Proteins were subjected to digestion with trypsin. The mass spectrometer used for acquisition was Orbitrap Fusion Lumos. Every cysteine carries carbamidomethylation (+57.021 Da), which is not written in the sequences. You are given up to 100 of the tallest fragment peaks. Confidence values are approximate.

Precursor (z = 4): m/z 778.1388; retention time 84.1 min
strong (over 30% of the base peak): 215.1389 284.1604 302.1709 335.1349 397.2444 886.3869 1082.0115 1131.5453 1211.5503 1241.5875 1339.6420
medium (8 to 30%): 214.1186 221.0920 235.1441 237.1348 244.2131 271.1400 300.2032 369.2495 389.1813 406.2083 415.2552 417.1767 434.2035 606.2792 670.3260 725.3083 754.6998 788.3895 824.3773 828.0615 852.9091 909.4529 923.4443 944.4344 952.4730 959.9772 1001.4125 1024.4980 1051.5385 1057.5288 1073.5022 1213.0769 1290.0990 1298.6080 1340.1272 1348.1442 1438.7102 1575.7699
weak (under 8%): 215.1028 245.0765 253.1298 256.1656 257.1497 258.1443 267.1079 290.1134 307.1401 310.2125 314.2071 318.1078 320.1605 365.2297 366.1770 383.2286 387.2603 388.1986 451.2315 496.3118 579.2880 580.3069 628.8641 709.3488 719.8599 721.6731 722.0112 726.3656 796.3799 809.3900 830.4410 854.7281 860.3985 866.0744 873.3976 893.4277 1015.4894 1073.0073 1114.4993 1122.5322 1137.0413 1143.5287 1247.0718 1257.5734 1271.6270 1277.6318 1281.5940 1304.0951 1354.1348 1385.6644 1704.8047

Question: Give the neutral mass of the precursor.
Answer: Applying (m/z − 1.00728) × 4 yields 3108.526 Da.

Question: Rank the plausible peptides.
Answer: SLTIVNGYVDETLEHVKPLDCFQFER (high)

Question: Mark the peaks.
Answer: 214.1186 int. VN; 215.1028 int. VD; 215.1389 int. LT; 221.0920 int. GY; 237.1348 int. HV; 245.0765 int. DE; 267.1079 int. EH; 271.1400 int. VNG; 284.1604 b3-18; 302.1709 b3; 314.2071 int. TIV; 320.1605 int. GYV; 335.1349 int. NGY; 365.2297 int. HVK; 366.1770 int. EHV; 387.2603 a4; 397.2444 b4-18; 415.2552 b4; 434.2035 y3-17; 451.2315 y3; 496.3118 b5-18; 579.2880 y4; 606.2792 y9^2+; 670.3260 y10^2+; 719.8599 y11^2+; 721.6731 y17^3+; 722.0112 y17^3+ isotope; 754.6998 y18^3+; 788.3895 y12^2+; 828.0615 y20^3+; 830.4410 b8-18; 852.9091 y13^2+; 866.0744 y21^3+; 886.3869 y6; 909.4529 y14^2+; 959.9772 y15^2+; 1001.4125 y7; 1015.4894 y16-18^2+; 1024.4980 y16^2+; 1073.0073 y17-18^2+; 1073.5022 y17-17^2+; 1082.0115 y17^2+; 1114.4993 y8; 1122.5322 y18-18^2+; 1131.5453 y18^2+; 1211.5503 y9; 1213.0769 y19^2+; 1241.5875 y20^2+; 1290.0990 y21-17^2+; 1298.6080 y21^2+; 1339.6420 y10; 1348.1442 y22^2+; 1438.7102 y11; 1575.7699 y12; 1704.8047 y13

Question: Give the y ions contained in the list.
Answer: y3, y4, y6, y7, y8, y9, y10, y11, y12, y13, y14, y15, y16, y17, y18, y19, y20, y21 and y22.

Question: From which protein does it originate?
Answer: glutamine--tRNA ligase (EHI_062700, C4M1P6), residues 696 to 721.